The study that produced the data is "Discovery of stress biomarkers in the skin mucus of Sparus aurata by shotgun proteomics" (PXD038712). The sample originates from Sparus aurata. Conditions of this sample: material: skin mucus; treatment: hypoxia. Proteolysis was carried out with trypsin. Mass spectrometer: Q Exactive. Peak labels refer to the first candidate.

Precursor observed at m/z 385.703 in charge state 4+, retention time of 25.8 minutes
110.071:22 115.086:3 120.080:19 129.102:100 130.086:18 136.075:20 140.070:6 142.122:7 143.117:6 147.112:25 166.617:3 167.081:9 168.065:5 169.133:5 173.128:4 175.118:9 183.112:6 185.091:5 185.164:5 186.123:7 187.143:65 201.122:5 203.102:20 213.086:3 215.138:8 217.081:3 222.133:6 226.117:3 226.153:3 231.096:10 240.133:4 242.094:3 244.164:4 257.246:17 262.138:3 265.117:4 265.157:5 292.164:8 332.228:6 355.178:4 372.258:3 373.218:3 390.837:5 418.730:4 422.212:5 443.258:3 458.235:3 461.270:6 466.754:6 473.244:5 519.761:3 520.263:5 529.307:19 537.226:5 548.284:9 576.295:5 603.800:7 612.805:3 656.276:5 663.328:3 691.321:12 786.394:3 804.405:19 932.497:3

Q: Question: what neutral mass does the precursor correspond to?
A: (m/z − 1.00728) × 4 = 1538.783 Da.

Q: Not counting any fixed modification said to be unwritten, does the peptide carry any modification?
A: None to report.

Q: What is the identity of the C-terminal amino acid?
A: Lysine, symbol K.

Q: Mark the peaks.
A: [(147.11, "y1"), (332.23, "y3"), (166.62, "y3^2+"), (461.27, "y4"), (576.30, "y5"), (691.32, "y6"), (804.41, "y7"), (932.50, "y8"), (466.75, "y8^2+"), (548.28, "y9^2+"), (612.81, "y10^2+"), (663.33, "y11^2+"), (215.14, "b2"), (129.10, "y1-18"), (130.09, "y1-17"), (443.26, "y4-18"), (222.13, "y4-18^2+"), (786.39, "y7-18"), (458.24, "y8-17^2+"), (603.80, "y10-18^2+"), (187.14, "a2"), (136.08, "imm. Y")]

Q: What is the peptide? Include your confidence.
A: TITEYKIDDEGKK
Probability correct: 99%
Alternative assignments: none in contention